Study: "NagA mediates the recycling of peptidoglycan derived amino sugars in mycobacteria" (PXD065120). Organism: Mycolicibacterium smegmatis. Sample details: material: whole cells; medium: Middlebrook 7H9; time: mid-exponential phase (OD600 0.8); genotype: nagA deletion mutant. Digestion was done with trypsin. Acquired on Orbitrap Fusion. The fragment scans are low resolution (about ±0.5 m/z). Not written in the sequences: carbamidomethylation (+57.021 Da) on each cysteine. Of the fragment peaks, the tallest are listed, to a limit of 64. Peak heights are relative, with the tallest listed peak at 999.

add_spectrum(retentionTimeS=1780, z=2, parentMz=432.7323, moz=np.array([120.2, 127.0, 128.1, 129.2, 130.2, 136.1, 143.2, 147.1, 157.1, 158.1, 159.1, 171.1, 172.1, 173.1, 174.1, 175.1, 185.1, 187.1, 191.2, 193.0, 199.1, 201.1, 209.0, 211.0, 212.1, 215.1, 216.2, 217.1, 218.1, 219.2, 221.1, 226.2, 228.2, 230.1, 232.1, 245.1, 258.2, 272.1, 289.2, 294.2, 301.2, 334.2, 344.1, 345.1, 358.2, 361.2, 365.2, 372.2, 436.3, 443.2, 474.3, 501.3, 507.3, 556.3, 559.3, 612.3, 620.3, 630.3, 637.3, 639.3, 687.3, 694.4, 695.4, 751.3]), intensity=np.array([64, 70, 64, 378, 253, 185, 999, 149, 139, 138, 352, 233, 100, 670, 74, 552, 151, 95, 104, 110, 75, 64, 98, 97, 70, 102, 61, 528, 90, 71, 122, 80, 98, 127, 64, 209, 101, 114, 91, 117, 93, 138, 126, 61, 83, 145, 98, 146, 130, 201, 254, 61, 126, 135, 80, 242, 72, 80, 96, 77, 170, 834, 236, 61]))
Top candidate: AVGYLADR [almost certain, 99%]
Calculated mass: 863.4501 Da; Precursor mass error: -0.1 ppm; Bonds covered: 5 of 7; Protein match: Acyl-CoA dehydrogenase (fadE9, I7G5S1); Stretches of unproven order: A1-V2, A6-D7
Annotated peaks: 136.1 (immonium Y), 143.2 (a2), 157.1 (y1-H2O), 171.1 (b2), 175.1 (y1), 228.2 (b3), 272.1 (y2-H2O), 344.1 (y3-NH3), 361.2 (y3), 474.3 (y4), 620.3 (y5-NH3), 637.3 (y5), 694.4 (y6), 695.4 (y6 isotope)